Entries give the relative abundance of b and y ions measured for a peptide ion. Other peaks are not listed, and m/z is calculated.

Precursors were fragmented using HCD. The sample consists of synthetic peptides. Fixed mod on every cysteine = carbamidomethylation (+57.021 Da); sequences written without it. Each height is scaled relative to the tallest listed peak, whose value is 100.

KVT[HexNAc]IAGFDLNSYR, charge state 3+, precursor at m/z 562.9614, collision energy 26
(175.119 7) y1
(228.171 19) b2
(270.132 2) y4++
(326.674 8) y5++
(338.182 8) y2
(384.188 1) y6++
(425.214 28) y3
(457.722 2) y7++
(539.257 100) y4
(652.341 44) y5
(767.368 44) y6
(773.440 4) b6
(914.437 15) y7
(971.458 61) y8
(1035.536 29) b8
(1042.495 53) y9
(1155.579 13) y10

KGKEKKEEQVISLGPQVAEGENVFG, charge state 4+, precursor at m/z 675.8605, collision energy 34
(186.124 13) b2
(223.108 100) y2
(314.219 4) b3
(433.254 7) b11+++
(436.219 3) y4
(479.272 4) b8++
(518.966 3) b14+++
(543.301 7) b9++
(571.356 4) b5
(592.835 24) b10++
(594.004 21) b16+++
(627.026 16) b17+++
(649.377 20) b11++
(650.705 9) b18+++
(692.893 28) b12++
(712.727 3) b20+++
(749.435 38) b13++
(777.946 96) b14++
(826.473 7) b15++
(890.502 64) b16++
(940.036 30) b17++
(957.536 3) b8
(975.555 19) b18++
(1040.076 11) b19++
(1068.587 8) b20++
(1133.108 4) b21++
(1184.663 9) b10
(1190.129 8) b22++
(1297.747 7) b11
(1384.779 3) b12
(1497.864 5) b13

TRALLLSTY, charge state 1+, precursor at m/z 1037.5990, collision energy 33
(182.081 15) y1
(258.156 100) b2
(329.193 62) b3
(442.277 58) b4
(555.361 92) b5
(668.445 73) b6
(755.477 58) b7
(856.525 85) b8
(936.551 42) y8

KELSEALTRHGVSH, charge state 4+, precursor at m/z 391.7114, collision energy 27
(156.077 46) y1
(243.109 22) y2
(258.145 4) b2
(265.140 3) y7+++
(294.155 3) b5++
(302.835 21) y8+++
(326.514 29) y9+++
(346.683 8) y6++
(371.229 15) b3
(397.207 100) y7++
(398.539 4) y11+++
(399.199 9) y4
(436.234 4) y12+++
(441.246 7) b12+++
(453.749 83) y8++
(458.261 16) b4
(489.267 69) y9++
(514.790 3) b9++
(536.258 7) y5
(553.789 12) y10++
(587.304 29) b5
(597.305 21) y11++
(658.341 20) b6
(793.406 3) y7

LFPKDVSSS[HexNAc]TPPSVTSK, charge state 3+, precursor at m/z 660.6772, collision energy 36
(147.113 5) y1
(234.145 11) y2
(261.160 11) b2
(335.193 22) y3
(358.203 12) y7++
(434.261 5) y4
(521.293 3) y5
(601.334 4) b5
(618.346 15) y6
(633.317 2) b10++
(700.403 6) b6
(715.398 100) y7
(816.446 10) y8

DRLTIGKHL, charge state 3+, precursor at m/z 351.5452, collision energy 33
(132.102 8) y1
(227.642 4) y4++
(243.637 7) b4++
(269.161 100) y2
(272.135 51) b2
(284.184 2) y5++
(385.219 34) b3
(391.250 1) y7++
(397.256 4) y3
(454.277 41) y4
(486.267 65) b4
(567.361 6) y5
(784.468 4) b7

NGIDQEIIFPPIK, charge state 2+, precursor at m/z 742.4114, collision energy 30
(147.113 7) y1
(172.072 32) b2
(285.156 26) b3
(357.250 14) y3
(400.183 4) b4
(454.302 100) y4
(528.241 2) b5
(601.371 23) y5
(657.284 5) b6
(714.455 17) y6
(770.368 4) b7
(827.539 21) y7
(883.452 3) b8
(956.582 15) y8
(1030.520 3) b9
(1084.640 9) y9
(1199.667 40) y10
(1312.751 2) y11

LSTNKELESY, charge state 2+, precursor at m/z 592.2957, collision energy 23
(182.081 49) y1
(201.123 26) b2
(269.113 100) y2
(398.156 8) y3
(416.214 2) b4
(458.243 8) b8++
(492.238 13) y8++
(501.759 22) b9++
(511.240 3) y4
(535.754 3) y9++
(544.309 4) b5
(640.282 2) y5
(673.352 8) b6
(768.377 6) y6
(786.436 19) b7
(882.420 10) y7
(915.478 62) b8
(983.468 31) y8
(1002.510 24) b9
(1070.500 18) y9

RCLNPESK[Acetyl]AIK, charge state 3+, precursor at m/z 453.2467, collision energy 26
(147.113 8) y1
(215.615 2) b3++
(260.197 4) y2
(272.637 10) b4++
(317.139 26) b2
(321.163 3) b5++
(331.234 5) y3
(407.737 69) y7++
(430.223 24) b3
(501.340 6) y4
(544.266 100) b4
(549.772 1) b9++
(588.372 59) y5
(717.414 15) y6
(770.361 2) b6
(814.467 27) y7
(857.393 2) b7

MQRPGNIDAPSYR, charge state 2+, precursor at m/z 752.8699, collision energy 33
(175.119 18) y1
(260.106 9) b2
(338.182 3) y2
(416.207 24) b3
(425.214 2) y3
(456.721 2) b8++
(492.240 3) b9++
(522.267 9) y4
(545.270 4) y10++
(593.304 100) y5
(623.320 5) y11++
(684.325 2) b6
(687.350 1) y12++
(708.331 5) y6
(797.409 2) b7
(821.415 2) y7
(912.436 83) b8
(935.458 2) y8
(983.473 13) b9
(992.480 2) y9
(1089.532 37) y10
(1167.557 3) b11
(1330.621 4) b12

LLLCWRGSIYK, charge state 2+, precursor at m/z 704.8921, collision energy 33
(147.113 66) y1
(227.175 100) b2
(310.176 75) y2
(340.259 11) b3
(423.260 5) y3
(493.766 7) b8++
(500.290 2) b4
(535.266 20) y8++
(567.314 9) y5
(591.808 77) y9++
(648.350 50) y10++
(686.369 5) b5
(723.415 14) y6
(842.471 7) b6
(899.492 2) b7
(909.494 27) y7
(986.524 34) b8
(1069.525 68) y8
(1099.608 64) b9
(1182.609 95) y9
(1262.671 34) b10
(1295.693 9) y10